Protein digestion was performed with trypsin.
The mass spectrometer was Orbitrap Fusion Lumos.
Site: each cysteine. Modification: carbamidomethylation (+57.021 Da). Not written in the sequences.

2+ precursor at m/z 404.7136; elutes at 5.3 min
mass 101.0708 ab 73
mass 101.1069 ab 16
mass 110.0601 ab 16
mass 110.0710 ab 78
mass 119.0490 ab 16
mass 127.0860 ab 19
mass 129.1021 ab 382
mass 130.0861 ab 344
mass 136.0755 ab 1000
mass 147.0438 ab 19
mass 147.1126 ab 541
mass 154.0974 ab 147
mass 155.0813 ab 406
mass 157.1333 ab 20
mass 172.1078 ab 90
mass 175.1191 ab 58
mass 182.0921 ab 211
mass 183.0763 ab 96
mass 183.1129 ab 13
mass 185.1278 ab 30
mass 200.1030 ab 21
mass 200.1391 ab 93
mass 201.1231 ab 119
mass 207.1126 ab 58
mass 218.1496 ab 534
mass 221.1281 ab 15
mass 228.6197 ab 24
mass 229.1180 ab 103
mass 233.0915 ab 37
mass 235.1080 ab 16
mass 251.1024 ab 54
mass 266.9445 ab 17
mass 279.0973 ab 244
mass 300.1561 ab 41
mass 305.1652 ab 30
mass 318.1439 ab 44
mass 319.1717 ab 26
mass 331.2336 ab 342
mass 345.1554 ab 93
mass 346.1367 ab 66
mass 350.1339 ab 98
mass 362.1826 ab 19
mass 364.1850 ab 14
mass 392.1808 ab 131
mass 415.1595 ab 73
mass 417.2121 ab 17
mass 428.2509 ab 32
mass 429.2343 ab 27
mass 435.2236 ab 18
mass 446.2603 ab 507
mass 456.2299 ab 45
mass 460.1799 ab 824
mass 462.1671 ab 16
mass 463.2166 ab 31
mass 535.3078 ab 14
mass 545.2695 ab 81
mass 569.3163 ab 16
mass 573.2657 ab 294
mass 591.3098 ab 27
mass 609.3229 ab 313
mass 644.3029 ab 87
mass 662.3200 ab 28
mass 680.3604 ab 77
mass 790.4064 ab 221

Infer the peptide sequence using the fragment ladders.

In neutral form, the 2+ precursor at m/z 404.7136 has a mass of 807.413 Da.

y-ion series, C-terminus onward, starting at 19.018 (water plus a proton):
y1 147.1126: +128.0948 = K
y2 218.1496: +71.0370 = A
y3 331.2336: +113.0840 = L/I
y4 446.2603: +115.0267 = D
y5 609.3229: +163.0626 = Y
y6 680.3604: +71.0375 = A
The whole peptide (MH+) lies 128.06 above the last y ion, matching Q

b series, N-terminal end first, starting from the mass of a proton (1.007):
b2 200.1030: +199.0957 = possibly A + Q
b ion 662.3200: +462.2170 = a gap that this step does not resolve
Subtracting water and the last b ion from MH+: 128.09 = K

The matching peptide is QAYDLAK; 807.413 Da is its calculated mass. Telling L from I takes more than these masses.

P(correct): 99%
Peaks accounted for: 101.07 -> a1, 101.11 -> immonium K, 129.10 -> y1-H2O, 130.09 -> y1-NH3, 136.08 -> immonium Y, 147.11 -> y1, 157.13 -> LA-CO internal, 172.11 -> a2, 182.09 -> b2-H2O, 183.08 -> b2-NH3, 185.13 -> LA internal, 200.10 -> b2, 200.14 -> y2-H2O, 201.12 -> y2-NH3, 207.11 -> AY-CO internal, 218.15 -> y2, 229.12 -> DL internal, 235.11 -> AY internal, 251.10 -> YD-CO internal, 279.10 -> YD internal, 300.16 -> DLA internal, 305.17 -> y5++, 331.23 -> y3, 345.16 -> b3-H2O, 346.14 -> b3-NH3, 350.13 -> AYD internal, 392.18 -> YDL internal, 428.25 -> y4-H2O, 429.23 -> y4-NH3, 446.26 -> y4, 460.18 -> b4-H2O, 463.22 -> AYDL internal, 573.27 -> b5-H2O, 591.31 -> y5-H2O, 609.32 -> y5, 644.30 -> b6-H2O, 662.32 -> b6, 680.36 -> y6